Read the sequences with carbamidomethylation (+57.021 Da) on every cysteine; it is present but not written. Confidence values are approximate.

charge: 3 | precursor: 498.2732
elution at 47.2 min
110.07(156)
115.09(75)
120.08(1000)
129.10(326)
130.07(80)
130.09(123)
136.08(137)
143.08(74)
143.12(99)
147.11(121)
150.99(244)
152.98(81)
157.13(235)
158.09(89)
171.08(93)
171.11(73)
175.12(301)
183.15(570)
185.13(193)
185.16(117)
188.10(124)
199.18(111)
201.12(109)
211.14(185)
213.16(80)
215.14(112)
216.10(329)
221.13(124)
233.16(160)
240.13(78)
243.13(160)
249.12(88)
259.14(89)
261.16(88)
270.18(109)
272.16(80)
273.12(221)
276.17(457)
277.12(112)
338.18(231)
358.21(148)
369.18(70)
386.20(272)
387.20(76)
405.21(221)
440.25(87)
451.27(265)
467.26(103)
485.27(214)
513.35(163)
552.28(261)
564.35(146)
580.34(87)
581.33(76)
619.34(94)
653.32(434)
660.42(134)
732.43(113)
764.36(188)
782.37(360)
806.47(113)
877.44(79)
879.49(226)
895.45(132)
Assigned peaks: 120.08 F immonium; 143.12 internal GL-CO; 158.09 y1-NH3; 171.11 internal GL; 175.12 y1; 185.16 internal LV-CO; 188.10 a2; 213.16 internal LV; 215.14 internal IE-CO; 216.10 b2; 221.13 internal TF-CO; 243.13 internal IE; 249.12 internal TF; 259.14 y2-NH3; 270.18 internal GLV; 272.16 internal TGL; 273.12 b3; 276.17 y2; 277.12 internal FE; 358.21 a4; 369.18 b4-NH3; 386.20 b4; 387.20 y3-H2O; 405.21 y3; 467.26 b5-H2O; 485.27 b5; 552.28 y4; 580.34 b6-H2O; 581.33 b6-NH3; 653.32 y5; 764.36 y6-H2O; 782.37 y6; 877.44 y7-H2O; 895.45 y7
Best hit: NTGLVIIETFETR
Conf.: secure, 99%
Monoisotopic mass: 1491.7933 Da | Cleavages seen: 11 of 12 | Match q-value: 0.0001 | Precursor neutral mass: 1491.798 Da

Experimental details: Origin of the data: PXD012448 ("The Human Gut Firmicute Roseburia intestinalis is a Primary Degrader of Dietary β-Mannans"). In terms of species, the sample is from Roseburia intestinalis L1-82. Sample conditions: strain: L1-82; genome: PRJNA30005; medium: YCFA with 0.5% glucose; time: mid-exponential phase. The protease here was trypsin. The mass spectrometer used was Q Exactive, with HCD as the fragmentation method.